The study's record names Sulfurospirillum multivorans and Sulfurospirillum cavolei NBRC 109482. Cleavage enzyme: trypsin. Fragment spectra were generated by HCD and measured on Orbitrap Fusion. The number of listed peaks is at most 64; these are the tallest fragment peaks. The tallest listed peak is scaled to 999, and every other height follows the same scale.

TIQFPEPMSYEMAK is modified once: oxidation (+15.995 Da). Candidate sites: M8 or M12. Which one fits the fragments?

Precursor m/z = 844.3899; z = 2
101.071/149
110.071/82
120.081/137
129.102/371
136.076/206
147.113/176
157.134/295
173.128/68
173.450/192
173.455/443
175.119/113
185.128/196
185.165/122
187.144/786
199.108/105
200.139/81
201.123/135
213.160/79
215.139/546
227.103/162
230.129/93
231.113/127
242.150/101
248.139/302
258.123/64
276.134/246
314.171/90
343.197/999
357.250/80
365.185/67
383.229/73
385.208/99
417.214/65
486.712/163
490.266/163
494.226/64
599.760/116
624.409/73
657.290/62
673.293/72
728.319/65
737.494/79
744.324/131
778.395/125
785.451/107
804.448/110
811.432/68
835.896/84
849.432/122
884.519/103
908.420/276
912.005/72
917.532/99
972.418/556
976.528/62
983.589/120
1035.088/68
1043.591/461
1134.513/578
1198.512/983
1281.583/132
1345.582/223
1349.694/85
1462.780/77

The location is M12: TIQFPEPMSYEM[+15.9949]AK. Agreement with y3 at 365.185, y4 at 494.226 and y6 at 744.324 is found for M12 but not for M8.

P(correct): 99%
Identified fragments:
343.197,b3
1198.512,y10
187.144,a2
1134.513,y10-CH4SO
972.418,y8
215.139,b2
129.102,y1-H2O
248.139,QF-CO internal
908.420,y8-CH4SO
276.134,QF internal
1345.582,y11
136.076,imm Y
147.113,y1
486.712,y8++
490.266,b4
227.103,PE internal
101.071,imm Q
120.081,imm F
201.123,y2-NH3
1281.583,y11-CH4SO
744.324,y6
599.760,y10++
199.108,PE-CO internal
242.150,IQ internal
200.139,y2-H2O
673.293,y11++
365.185,y3
728.319,y12-H2O++
494.226,y4
657.290,y5